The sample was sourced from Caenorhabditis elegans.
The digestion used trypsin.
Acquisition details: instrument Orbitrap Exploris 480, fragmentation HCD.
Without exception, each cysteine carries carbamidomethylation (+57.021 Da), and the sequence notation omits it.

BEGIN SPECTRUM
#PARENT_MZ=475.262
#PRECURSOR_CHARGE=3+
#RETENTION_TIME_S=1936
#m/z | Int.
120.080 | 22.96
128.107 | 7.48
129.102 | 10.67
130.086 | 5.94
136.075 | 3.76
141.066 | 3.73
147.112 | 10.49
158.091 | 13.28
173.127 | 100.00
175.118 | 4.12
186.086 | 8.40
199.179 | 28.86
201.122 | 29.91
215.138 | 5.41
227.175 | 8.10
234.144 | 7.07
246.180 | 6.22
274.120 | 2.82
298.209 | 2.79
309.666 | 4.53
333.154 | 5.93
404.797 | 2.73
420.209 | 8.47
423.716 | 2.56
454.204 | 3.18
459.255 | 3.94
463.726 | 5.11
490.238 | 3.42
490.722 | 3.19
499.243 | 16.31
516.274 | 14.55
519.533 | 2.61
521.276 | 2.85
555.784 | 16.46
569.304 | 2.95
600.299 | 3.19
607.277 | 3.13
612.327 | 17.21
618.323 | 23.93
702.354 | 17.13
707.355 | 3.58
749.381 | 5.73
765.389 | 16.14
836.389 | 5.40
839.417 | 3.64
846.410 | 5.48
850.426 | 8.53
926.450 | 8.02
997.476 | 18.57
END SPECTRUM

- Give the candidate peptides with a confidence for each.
  TVIIASHWGPQSK 99%

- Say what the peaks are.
  173.127  a2
201.122  b2
199.179  int(II-CO)
997.476  y9
612.327  y11++
702.354  y6
555.784  y10++
499.243  y9++
516.274  y5
129.102  y1-H2O
147.112  y1
420.209  y7++
227.175  int(II)
926.450  y8
234.144  y2
130.086  y1-NH3
463.726  y8++
459.255  y4
839.417  y7
490.238  y9-H2O++
298.209  int(IIA)

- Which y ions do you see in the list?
  y1, y2, y4, y5, y6, y7, y8, y9, y10 and y11.